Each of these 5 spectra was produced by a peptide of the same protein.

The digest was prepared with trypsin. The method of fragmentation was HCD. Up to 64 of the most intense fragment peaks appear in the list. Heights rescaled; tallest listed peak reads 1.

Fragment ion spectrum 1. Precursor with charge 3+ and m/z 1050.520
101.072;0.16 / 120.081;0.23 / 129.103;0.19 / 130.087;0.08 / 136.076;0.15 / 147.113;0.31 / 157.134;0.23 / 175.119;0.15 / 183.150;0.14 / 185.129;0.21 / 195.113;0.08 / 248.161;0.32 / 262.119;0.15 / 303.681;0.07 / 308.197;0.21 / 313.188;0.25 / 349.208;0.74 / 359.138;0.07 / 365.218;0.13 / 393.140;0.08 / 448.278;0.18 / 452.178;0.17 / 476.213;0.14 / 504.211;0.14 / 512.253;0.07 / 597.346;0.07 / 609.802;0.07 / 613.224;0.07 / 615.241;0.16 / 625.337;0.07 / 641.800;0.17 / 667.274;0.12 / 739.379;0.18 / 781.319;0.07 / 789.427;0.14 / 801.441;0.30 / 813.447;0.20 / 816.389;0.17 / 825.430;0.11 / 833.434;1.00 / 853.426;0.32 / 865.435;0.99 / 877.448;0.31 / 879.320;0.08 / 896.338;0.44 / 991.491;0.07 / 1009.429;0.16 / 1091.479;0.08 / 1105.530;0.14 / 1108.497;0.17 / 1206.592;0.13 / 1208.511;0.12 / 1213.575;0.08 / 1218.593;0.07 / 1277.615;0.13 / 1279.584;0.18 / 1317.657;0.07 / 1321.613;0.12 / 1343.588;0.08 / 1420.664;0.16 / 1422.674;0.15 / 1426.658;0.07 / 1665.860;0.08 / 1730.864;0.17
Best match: AIQPDAGYYNDLVPPIGM[Oxidation]LNNPM[Oxidation]NAVTTK
Est. probability: 90%
Identified fragments: 833.434 (y16-CH4SO++); 865.435 (y16++); 349.208 (y3); 248.161 (y2); 147.113 (y1); 877.448 (y8); 313.188 (b3); 157.134 (a2); 185.129 (b2); 308.197 (int(PPI)); 813.447 (y8-CH4SO); 129.103 (y1-H2O); 448.278 (y4); 816.389 (b8); 1420.664 (b13); 101.072 (immonium Q); 1422.674 (y13); 136.076 (immonium Y); 1105.530 (y10); 504.211 (int(PDAGY)); 1277.615 (y23++); 365.218 (int(PPIG)); 1321.613 (b12); 667.274 (int(PDAGYY)); 1208.511 (b11); 195.113 (int(PP)); 1665.860 (y16-CH4SO); 130.087 (y1-NH3); 393.140 (int(YND)); 609.802 (y11++); 625.337 (int(PPIGM[Oxidation]L)); 359.138 (int(NPM[Oxidation])); 512.253 (int(PPIGM[Oxidation])); 991.491 (y9)

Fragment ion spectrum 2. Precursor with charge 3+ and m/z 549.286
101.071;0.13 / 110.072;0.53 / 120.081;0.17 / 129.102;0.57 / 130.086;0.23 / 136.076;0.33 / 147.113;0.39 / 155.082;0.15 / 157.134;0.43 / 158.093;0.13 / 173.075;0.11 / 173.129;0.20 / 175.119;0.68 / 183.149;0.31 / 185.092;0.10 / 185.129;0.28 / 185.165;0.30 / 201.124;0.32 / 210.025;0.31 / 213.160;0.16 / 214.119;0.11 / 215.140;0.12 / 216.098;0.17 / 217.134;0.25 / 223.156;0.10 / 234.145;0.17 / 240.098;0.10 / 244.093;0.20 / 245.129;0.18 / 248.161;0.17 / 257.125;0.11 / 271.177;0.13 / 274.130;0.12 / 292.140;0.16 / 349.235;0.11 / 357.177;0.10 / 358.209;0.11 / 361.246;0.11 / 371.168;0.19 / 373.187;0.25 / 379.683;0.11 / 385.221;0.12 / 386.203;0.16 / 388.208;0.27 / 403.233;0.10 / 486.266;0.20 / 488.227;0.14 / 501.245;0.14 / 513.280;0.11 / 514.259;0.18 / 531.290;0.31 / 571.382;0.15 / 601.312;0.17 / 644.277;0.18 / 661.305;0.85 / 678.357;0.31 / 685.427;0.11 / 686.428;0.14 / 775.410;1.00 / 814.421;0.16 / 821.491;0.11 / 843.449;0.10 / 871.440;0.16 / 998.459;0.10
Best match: GPHPSQGPIPFQQQK
Est. probability: 99%
Identified fragments: 775.410 (y6); 661.305 (b7); 129.102 (y1-H2O); 110.072 (immonium H); 147.113 (y1); 678.357 (y5); 531.290 (y4); 388.208 (y6++); 373.187 (int(PFQ)); 217.134 (int(PF-CO)); 130.086 (y1-NH3); 371.168 (b8-NH3++); 514.259 (y4-NH3); 245.129 (int(PF)); 644.277 (b7-NH3); 120.081 (immonium F); 216.098 (int(SQ)); 292.140 (b3); 871.440 (b9); 386.203 (y3-NH3); 155.082 (b2); 501.245 (int(PFQQ)); 101.071 (immonium Q); 385.221 (y3-H2O); 274.130 (b3-H2O); 379.683 (b8++); 257.125 (int(QQ)); 513.280 (y9-NH3++); 403.233 (y3); 843.449 (a9); 185.092 (int(PS))

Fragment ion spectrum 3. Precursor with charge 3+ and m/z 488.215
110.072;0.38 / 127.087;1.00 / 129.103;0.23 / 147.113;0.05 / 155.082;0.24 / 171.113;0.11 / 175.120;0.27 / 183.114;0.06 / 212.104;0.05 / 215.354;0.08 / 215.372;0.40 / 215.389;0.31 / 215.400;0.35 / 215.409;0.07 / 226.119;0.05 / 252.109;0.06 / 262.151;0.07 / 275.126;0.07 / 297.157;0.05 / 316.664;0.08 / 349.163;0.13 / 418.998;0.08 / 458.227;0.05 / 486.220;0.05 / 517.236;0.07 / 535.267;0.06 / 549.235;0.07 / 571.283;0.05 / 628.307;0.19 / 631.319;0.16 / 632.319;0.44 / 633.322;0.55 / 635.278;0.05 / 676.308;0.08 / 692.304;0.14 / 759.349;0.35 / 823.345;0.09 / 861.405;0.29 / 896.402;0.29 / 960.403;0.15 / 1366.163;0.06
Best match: GPPNHHMGPM[Oxidation]SER
Est. probability: 95%
Identified fragments: 127.087 (a2); 110.072 (immonium H); 759.349 (y7-CH4SO); 896.402 (y8-CH4SO); 175.120 (y1); 155.082 (b2); 628.307 (y6-CH4SO); 960.403 (y8); 692.304 (y6); 349.163 (int(PNH)); 823.345 (y7); 517.236 (y9-CH4SO++); 549.235 (y9++); 486.220 (int(PNHH)); 635.278 (y5); 571.283 (y5-CH4SO)

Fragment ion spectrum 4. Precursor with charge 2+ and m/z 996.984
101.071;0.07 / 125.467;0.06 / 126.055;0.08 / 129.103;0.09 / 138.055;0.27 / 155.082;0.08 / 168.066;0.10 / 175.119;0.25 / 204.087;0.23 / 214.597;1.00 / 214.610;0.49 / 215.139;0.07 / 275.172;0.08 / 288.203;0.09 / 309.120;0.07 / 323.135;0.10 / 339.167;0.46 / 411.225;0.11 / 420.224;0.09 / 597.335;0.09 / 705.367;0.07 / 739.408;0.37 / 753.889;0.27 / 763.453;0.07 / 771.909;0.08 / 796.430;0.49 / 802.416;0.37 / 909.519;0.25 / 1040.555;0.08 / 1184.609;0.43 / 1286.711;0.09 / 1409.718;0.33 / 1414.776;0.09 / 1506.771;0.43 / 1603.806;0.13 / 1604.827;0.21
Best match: GM[Oxidation]QGPPPQGSMLGPPQELR
Est. probability: 99%
Identified fragments: 796.430 (y7); 1184.609 (y11); 1506.771 (y14); 802.416 (y15++); 739.408 (y6); 1409.718 (y13); 753.889 (y14++); 175.119 (y1); 909.519 (y8); 288.203 (y2); 420.224 (int(PPPQ)); 155.082 (int(GP)); 1040.555 (y9); 705.367 (y13++); 101.071 (immonium Q)

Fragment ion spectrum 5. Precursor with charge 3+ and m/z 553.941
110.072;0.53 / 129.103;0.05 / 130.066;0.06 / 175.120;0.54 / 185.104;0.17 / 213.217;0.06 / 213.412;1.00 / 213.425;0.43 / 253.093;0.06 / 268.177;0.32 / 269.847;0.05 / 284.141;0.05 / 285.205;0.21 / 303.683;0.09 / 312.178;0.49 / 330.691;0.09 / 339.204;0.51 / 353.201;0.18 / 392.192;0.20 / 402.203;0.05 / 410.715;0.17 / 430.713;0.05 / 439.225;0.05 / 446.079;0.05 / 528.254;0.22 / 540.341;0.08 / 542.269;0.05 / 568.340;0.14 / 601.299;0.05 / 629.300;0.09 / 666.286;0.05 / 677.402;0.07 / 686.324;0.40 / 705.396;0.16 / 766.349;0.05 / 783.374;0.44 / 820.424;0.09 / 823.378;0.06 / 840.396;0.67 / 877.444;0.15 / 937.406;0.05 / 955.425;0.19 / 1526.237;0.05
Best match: KRPWHDGPGTSEHR
Est. probability: 99%
Identified fragments: 840.396 (y8); 175.120 (y1); 110.072 (immonium H); 312.178 (y2); 783.374 (y7); 686.324 (y6); 268.177 (b2-NH3); 528.254 (y4); 285.205 (b2); 392.192 (y7++); 955.425 (y9); 353.201 (b5++); 410.715 (b6++); 705.396 (b5); 877.444 (b7); 568.340 (b4); 820.424 (b6); 629.300 (y5); 540.341 (a4); 677.402 (a5); 253.093 (int(HD)); 823.378 (y8-NH3); 937.406 (y9-H2O); 439.225 (b7++); 284.141 (int(PW)); 402.203 (b6-NH3++); 430.713 (b7-NH3++); 601.299 (b11-H2O++)

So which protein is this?
pre-mRNA 3' end processing protein WDR33 (WDR33, Q9C0J8, Homo sapiens).

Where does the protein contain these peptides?
AIQPDAGYYNDLVPPIGMLNNPMNAVTTK (81-109), GMQGPPPQGSMLGPPQELR (835-853), GPHPSQGPIPFQQQK (892-906), GPPNHHMGPMSER (961-973), KRPWHDGPGTSEHR (1232-1245).

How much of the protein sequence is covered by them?
7% (90 of 1336 residues).